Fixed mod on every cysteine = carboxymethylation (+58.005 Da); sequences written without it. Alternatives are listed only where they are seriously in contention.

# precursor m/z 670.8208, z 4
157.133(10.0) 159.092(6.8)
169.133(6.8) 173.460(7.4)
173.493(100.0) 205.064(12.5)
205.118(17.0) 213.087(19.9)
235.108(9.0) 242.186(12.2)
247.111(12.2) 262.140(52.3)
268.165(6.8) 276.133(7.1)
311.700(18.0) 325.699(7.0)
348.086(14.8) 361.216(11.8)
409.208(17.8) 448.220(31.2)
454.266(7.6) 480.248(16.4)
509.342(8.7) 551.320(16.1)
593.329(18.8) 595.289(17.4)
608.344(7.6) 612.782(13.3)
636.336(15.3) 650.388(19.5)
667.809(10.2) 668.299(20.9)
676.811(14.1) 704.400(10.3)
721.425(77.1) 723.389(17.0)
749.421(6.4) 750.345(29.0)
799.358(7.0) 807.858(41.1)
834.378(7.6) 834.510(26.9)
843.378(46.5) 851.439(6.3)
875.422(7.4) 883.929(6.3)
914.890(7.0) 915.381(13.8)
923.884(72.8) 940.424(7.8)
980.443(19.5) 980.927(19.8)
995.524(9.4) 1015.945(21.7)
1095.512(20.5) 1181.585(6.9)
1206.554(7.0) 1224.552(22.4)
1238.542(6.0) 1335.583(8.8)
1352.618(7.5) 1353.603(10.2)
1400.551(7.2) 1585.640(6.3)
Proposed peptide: not identified
Observed mass: 2679.254 Da

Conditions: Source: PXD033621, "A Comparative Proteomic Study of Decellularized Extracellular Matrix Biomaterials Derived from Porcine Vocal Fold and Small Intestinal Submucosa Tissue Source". Sampled organism(s): Sus scrofa. Recorded for this sample: material: vocal fold; treatment: native (not decellularized). Proteolysis: trypsin. Instrument for these spectra: Orbitrap Fusion.